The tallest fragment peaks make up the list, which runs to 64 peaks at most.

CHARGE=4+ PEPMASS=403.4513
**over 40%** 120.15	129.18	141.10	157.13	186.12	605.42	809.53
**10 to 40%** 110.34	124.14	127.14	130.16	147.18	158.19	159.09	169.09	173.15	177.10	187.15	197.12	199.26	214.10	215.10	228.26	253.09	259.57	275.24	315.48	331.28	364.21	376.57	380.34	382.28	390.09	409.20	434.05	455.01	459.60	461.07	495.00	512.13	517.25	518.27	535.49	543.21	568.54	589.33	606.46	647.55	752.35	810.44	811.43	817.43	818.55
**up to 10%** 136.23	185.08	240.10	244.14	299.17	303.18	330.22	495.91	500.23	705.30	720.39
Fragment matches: 147.18 [y1]; 275.24 [y2]; 390.09 [y3]; 518.27 [y4]; 589.33 [y5]; 720.39 [y6]; 817.43 [y7]; 409.20 [y7^2+]; 535.49 [y9^2+]; 129.18 [y1-H2O]; 169.09 [b2-H2O]; 159.09 [a2]
Leading candidate: GEILEHDPMAQDKK
Match confidence: 99%
Could also be: none
PTMs: none
Elemental formula: C68H111N19O24S
Calculated mass: 1609.7770 Da
Explained intensity: 20%
Bond coverage: 8 of 13
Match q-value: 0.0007
Protein: Small ribosomal subunit protein uS3 (rpsC, A0A1S1P4Z3)
Position in protein: 205-218
Taxon: Methylorubrum extorquens
Neutral mass: 1609.776 Da
Order taken from the database: G1-E5, H6-D7

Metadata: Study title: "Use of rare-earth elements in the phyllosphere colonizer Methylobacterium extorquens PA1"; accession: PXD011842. Taxon: Methylorubrum extorquens PA1. Recorded for this sample: strain: PA1; material: bacterial cells. The protease here was trypsin. These are HCD spectra acquired on Orbitrap Fusion. The fragment scans are low resolution (about ±0.5 m/z).